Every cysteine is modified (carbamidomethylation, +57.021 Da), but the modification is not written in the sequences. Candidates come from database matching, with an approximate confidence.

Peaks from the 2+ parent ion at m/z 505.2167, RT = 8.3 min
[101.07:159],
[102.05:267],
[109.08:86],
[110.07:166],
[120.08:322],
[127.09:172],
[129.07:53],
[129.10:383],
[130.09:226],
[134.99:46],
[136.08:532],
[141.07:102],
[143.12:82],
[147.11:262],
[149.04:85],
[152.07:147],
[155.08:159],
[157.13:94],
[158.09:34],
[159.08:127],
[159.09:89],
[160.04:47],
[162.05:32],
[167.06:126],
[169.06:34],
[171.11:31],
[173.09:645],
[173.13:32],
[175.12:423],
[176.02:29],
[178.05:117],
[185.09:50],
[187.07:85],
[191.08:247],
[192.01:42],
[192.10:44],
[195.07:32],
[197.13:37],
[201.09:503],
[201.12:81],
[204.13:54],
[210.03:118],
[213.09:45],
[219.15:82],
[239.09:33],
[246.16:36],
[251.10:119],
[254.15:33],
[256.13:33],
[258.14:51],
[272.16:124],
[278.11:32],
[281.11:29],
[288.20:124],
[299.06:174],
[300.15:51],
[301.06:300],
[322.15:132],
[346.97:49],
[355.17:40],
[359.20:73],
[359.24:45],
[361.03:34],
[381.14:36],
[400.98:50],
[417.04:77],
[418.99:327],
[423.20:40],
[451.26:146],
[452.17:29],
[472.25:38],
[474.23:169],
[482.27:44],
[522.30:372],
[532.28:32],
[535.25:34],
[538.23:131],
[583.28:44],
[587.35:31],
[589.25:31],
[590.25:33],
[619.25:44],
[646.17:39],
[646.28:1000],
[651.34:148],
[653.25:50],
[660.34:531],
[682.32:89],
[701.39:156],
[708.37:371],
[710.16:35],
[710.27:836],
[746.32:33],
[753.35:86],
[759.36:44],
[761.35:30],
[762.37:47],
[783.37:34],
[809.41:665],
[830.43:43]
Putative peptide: [+27.9949]-SAIGDDM[+15.9949]TR (prob. 30%); or S[+27.9949]AIGDDM[+15.9949]TR (prob. 5%)
The doubt is over which residue is modified.
Ion assignments for the first candidate: y1 175.12, y3 423.20, y4 538.23, y5 653.25, y6 710.27, b2 187.07, b3 300.15, y1-NH3 158.09, y3-CH4SO 359.20, y4-CH4SO 474.23, y5-CH4SO 589.25, y6-CH4SO 646.28, y7-CH4SO 759.36, b2-H2O 169.06, a2 159.08, a3 272.16

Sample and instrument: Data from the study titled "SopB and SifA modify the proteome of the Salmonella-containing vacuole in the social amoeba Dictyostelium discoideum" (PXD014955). Organisms in this study: Dictyostelium discoideum and Salmonella enterica subsp. enterica serovar Typhimurium str. 14028S. Sample details: fraction: gel slice 5. Digestion: trypsin. Instrument used: Q Exactive. Fragmentation used: HCD.